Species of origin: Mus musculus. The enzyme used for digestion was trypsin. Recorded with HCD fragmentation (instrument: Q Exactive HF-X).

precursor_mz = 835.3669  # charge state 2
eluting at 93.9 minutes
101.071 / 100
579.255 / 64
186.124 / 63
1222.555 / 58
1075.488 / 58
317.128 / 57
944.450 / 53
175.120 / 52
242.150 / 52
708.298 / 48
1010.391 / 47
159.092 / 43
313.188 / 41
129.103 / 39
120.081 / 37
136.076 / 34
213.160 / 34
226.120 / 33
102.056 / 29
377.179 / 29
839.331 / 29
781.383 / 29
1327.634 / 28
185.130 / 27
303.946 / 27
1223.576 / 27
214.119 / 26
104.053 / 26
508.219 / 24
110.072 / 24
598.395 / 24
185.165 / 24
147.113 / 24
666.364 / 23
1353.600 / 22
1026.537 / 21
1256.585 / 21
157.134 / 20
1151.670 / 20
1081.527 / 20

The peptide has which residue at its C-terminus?
Arginine, i.e. R.

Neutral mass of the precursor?
1668.719 Da, where the mass equals 2 times (m/z − 1.00728).

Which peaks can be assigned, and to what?
y1 +R 175.120; y5 666.364; y6 +D 781.383; y7 +Y 944.450; y8 +M 1075.488; y9 +F 1222.555; y10 +M 1353.600; b3 +MGQ 317.128; immonium Q 101.071; immonium M 104.053; immonium F 120.081; immonium Y 136.076

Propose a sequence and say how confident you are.
MGQMFMYDLYQSR
Match confidence: almost certain
Other contenders: n/a

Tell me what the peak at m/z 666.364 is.
Ion: y5. m/z: 666.364. Corresponds to the last 5 residues (LYQSR), charge 1+.

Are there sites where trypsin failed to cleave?
No site was missed.

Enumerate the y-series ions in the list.
y1, y5, y6, y7, y8, y9 and y10.